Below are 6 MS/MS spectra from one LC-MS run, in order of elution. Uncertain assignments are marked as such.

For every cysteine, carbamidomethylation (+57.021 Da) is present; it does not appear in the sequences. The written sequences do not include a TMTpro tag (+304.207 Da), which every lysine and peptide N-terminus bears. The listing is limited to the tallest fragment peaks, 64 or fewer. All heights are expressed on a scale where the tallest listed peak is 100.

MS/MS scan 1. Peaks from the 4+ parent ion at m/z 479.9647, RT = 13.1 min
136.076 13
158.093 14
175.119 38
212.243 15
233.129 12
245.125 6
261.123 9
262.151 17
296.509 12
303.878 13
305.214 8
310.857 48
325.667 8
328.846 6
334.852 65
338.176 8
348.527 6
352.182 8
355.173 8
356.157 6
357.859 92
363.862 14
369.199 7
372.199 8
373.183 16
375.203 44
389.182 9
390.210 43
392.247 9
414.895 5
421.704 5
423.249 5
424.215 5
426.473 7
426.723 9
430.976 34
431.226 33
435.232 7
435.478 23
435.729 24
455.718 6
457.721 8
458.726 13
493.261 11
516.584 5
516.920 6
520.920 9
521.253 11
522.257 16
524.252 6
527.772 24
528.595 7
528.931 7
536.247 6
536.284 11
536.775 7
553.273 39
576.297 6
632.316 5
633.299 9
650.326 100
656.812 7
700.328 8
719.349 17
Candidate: SGS(+79.97)RGRDS(+79.97)PYQSR, likely, 65% or S(+79.97)GSRGRDS(+79.97)PYQSR, unlikely, 35%
Positional isomers that this scan does not fully resolve.
Organism: Mus musculus; Precursor neutral mass: 1915.830 Da
Peak labels for the leading candidate:
immonium Y 136.076
y1-NH3 158.093
y1 175.119
y2-NH3 245.125
y2 262.151
tag ion 305.214
y5²⁺ 325.667
y3-H2O 372.199
y3-NH3 373.183
internal PYQ 389.182
y3 390.210
b1 392.247
y9-H3PO4²⁺ 524.252
y4-NH3 536.247
y4 553.273
y5-H2O 632.316
y5-NH3 633.299
y5 650.326
y6-H3PO4 719.349

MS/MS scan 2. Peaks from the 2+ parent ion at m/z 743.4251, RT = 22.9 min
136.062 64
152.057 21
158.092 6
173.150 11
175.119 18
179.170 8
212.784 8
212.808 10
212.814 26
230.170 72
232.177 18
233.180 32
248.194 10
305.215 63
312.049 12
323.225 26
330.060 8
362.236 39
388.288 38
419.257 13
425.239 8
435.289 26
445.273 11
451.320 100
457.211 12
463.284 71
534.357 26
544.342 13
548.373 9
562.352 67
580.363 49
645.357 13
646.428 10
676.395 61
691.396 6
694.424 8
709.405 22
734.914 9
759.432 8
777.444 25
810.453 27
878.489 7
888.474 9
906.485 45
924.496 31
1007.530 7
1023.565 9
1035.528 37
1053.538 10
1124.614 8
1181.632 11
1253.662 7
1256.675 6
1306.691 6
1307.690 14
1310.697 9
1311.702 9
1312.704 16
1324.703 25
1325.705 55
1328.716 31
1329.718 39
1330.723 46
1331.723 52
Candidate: GTVNTEEK, confident, 99%
Mass error: +1.7 ppm; Organism: Mus musculus; Precursor neutral mass: 1484.836 Da
Peak labels:
tag ion 305.215
b1 362.236
a2 435.289
b2-H2O 445.273
y1 451.320
b2 463.284
a3 534.357
b3-H2O 544.342
b3 562.352
y2 580.363
b4 676.395
y3-H2O 691.396
y3 709.405
prec-NH3²⁺ 734.914
b5-H2O 759.432
b5 777.444
y4 810.453
a6 878.489
b6-H2O 888.474
b6 906.485
y5 924.496
a7 1007.530
y6 1023.565
b7 1035.528
y7 1124.614

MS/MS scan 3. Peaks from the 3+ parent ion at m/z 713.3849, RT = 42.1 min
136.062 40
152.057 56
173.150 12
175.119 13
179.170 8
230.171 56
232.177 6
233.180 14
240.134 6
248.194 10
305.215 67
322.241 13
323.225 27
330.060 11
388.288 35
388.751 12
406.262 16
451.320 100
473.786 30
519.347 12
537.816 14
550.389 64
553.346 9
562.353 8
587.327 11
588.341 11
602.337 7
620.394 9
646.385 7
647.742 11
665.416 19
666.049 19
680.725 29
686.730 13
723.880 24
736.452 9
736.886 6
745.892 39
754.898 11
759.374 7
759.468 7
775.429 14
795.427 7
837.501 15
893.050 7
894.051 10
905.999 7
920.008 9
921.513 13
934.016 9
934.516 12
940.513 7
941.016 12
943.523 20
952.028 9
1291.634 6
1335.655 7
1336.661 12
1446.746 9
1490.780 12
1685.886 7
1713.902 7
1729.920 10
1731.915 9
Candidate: TLTRTS(+79.97)QETADVK, likely, 75% or TLTRT(+79.97)SQETADVK, unlikely, 25%
Positional isomers that this scan does not fully resolve.
Organism: Mus musculus; Precursor neutral mass: 2137.133 Da
Peak labels for the leading candidate:
tag ion 305.215
b4²⁺ 388.751
b1 406.262
y1 451.320
b6-H3PO4²⁺ 473.786
b2 519.347
b7-H3PO4²⁺ 537.816
y2 550.389
b8-H3PO4²⁺ 602.337
b3 620.394
y3 665.416
prec-H3PO4³⁺ 680.725
y4 736.452
b11-H3PO4²⁺ 745.892
b4-NH3 759.468
b12-H3PO4²⁺ 795.427
y5 837.501
b11-H3PO4 1490.780

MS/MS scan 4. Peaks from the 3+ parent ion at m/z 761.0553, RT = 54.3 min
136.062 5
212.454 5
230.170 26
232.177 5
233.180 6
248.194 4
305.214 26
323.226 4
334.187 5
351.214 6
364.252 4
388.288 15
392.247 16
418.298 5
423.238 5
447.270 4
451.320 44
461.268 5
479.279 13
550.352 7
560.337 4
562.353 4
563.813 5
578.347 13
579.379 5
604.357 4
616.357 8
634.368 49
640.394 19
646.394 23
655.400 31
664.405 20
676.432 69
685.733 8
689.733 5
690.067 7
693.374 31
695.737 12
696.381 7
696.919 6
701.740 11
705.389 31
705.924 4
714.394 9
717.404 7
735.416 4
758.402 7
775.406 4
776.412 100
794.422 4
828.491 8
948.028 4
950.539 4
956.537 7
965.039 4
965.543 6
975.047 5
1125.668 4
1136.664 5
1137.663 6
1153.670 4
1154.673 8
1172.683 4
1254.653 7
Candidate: SSVDT(+79.97)PPRLST(+79.97)PQK, likely, 75% or SSVDT(+79.97)PPRLS(+79.97)TPQK, unlikely, 25%
Positional isomers that this scan does not fully resolve.
Organism: Mus musculus; Precursor neutral mass: 2280.144 Da
Peak labels for the leading candidate:
tag ion 305.214
internal PPR 351.214
a1 364.252
b1 392.247
y1 451.320
b2-H2O 461.268
b2 479.279
a3 550.352
b3-H2O 560.337
y2-NH3 562.353
b8-H3PO4²⁺ 563.813
b3 578.347
y2 579.379
y9-H3PO4²⁺ 655.400
y3 676.432
b4 693.374
b5-H3PO4 776.412

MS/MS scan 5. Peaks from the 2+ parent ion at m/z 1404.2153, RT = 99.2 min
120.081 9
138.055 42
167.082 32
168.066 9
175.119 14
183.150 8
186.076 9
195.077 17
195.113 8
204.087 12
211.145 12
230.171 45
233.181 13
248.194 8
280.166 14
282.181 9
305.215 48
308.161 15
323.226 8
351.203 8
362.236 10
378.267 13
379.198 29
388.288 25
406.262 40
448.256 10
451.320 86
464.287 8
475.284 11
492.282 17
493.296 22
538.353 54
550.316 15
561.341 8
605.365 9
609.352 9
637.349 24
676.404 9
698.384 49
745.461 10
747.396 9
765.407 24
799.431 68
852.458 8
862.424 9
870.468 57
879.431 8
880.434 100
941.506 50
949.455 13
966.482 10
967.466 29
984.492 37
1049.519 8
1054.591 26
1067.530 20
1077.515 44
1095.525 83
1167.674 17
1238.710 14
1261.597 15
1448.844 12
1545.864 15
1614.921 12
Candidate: TSGSQDSQPS(+79.97)PLALLAATCSK, confident, 99%
Mass error: +3.2 ppm; Organism: Mus musculus; Precursor neutral mass: 2806.416 Da
Peak labels:
internal PL-CO 183.150
internal PL 211.145
internal PLA 282.181
tag ion 305.215
a1 378.267
b1 406.262
y1 451.320
b2-H2O 475.284
b2 493.296
y2 538.353
b3 550.316
a4 609.352
b4 637.349
y10²⁺ 676.404
y3 698.384
b5-H2O 747.396
b5 765.407
y4 799.431
y5-H2O 852.458
b6-H2O 862.424
y5 870.468
b6 880.434
y6 941.506
b7-H2O 949.455
b7 967.466
y7 1054.591
a8 1067.530
b8-H2O 1077.515
b8 1095.525
y8 1167.674
y9 1238.710
b10-H3PO4 1261.597
y11 1448.844
y13-H3PO4 1614.921

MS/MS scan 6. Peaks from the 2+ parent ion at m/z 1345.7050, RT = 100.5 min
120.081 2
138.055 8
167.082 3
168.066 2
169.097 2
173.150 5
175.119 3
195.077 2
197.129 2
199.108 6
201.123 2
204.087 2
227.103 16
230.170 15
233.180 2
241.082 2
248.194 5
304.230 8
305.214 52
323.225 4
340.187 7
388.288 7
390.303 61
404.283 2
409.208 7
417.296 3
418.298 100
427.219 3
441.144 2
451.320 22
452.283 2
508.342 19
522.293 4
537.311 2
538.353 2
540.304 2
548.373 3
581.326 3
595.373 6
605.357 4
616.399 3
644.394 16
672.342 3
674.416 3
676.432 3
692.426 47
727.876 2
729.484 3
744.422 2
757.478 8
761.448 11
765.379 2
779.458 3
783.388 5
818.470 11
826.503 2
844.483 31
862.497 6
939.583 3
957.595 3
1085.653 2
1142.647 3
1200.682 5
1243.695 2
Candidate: IPEISIQDMTAQVTS(+79.97)PSGK, likely, 65% or IPEISIQDMTAQVT(+79.97)SPSGK, unlikely, 30%
Positional isomers that this scan does not fully resolve.
Organism: Mus musculus; Precursor neutral mass: 2689.395 Da
Peak labels for the leading candidate:
internal PE-CO 199.108
internal IS 201.123
internal PE 227.103
tag ion 305.214
internal PEI 340.187
a1 390.303
b1 418.298
internal PEIS 427.219
y1 451.320
y2 508.342
internal PEISI 540.304
y3 595.373
a3 616.399
b3 644.394
y4-H2O 674.416
y4 692.426
a4 729.484
b4 757.478
y5-H3PO4 761.448
b5-H2O 826.503
y6-H3PO4 862.497
b6-H2O 939.583
b6 957.595
b7 1085.653
b8 1200.682

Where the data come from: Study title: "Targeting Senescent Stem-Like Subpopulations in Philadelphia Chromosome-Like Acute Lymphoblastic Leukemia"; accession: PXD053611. This one is from Mus musculus. The sample: run type: fraction series; material: leukemia cells from xenograft; health: CRLF2-rearranged Ph-like B-cell acute lymphoblastic leukemia; treatment: ruxolitinib in vivo; extract: TiO2 phosphopeptide enrichment; mixed channels: ruxolitinib 0, 3, 7, 28, 56 days in two xenograft models; fraction: 10. Protein digestion was performed with trypsin. Fragmentation by HCD; spectra measured on Q Exactive HF.